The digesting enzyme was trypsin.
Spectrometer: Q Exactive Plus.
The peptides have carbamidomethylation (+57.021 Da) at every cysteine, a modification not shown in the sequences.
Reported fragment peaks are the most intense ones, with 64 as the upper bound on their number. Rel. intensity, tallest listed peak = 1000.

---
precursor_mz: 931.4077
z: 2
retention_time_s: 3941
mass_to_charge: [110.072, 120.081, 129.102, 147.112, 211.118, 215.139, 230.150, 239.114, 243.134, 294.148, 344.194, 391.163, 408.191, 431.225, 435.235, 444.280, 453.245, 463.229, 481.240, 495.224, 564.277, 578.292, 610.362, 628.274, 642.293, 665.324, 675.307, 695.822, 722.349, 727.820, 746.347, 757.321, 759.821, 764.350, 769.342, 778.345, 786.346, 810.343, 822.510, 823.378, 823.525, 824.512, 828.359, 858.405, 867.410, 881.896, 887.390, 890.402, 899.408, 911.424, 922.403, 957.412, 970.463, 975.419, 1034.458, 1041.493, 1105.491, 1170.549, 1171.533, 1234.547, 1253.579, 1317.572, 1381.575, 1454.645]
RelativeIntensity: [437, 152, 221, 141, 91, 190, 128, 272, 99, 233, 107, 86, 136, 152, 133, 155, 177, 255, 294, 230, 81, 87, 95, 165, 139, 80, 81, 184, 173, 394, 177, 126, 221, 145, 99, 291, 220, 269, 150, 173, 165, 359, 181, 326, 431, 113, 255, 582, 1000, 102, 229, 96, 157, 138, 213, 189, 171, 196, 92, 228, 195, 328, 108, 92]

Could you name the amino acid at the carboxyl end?
Lysine [K].

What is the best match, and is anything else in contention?
EITHM[+15.9949]EAFTGSFSNM[+15.9949]K (secure)

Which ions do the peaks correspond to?
110.072 [imm. H], 120.081 [imm. F], 129.102 [y1-H2O], 147.112 [y1], 211.118 [internal TH-CO], 215.139 [a2], 230.150 [y2-CH4SO], 239.114 [internal TH], 243.134 [b2], 294.148 [y2], 344.194 [y3-CH4SO], 391.163 [y3-NH3], 408.191 [y3], 431.225 [y4-CH4SO], 453.245 [a4], 463.229 [b4-H2O], 481.240 [b4], 495.224 [y4], 564.277 [b5-CH4SO], 578.292 [y5-CH4SO], 628.274 [b5], 642.293 [y5], 665.324 [y6-CH4SO], 722.349 [y7-CH4SO], 727.820 [b13 2+], 757.321 [b6], 759.821 [y13 2+], 778.345 [y14-CH4SO 2+], 786.346 [y7], 810.343 [y14 2+], 828.359 [b7], 887.390 [y8], 899.408 [precursor-CH4SO 2+], 911.424 [b8-CH4SO], 922.403 [precursor-H2O 2+], 957.412 [b8-H2O], 970.463 [y9-CH4SO], 975.419 [b8], 1034.458 [y9], 1041.493 [y10-CH4SO], 1105.491 [y10], 1170.549 [y11-CH4SO], 1234.547 [y11], 1317.572 [y12-CH4SO], 1381.575 [y12], 1454.645 [b13]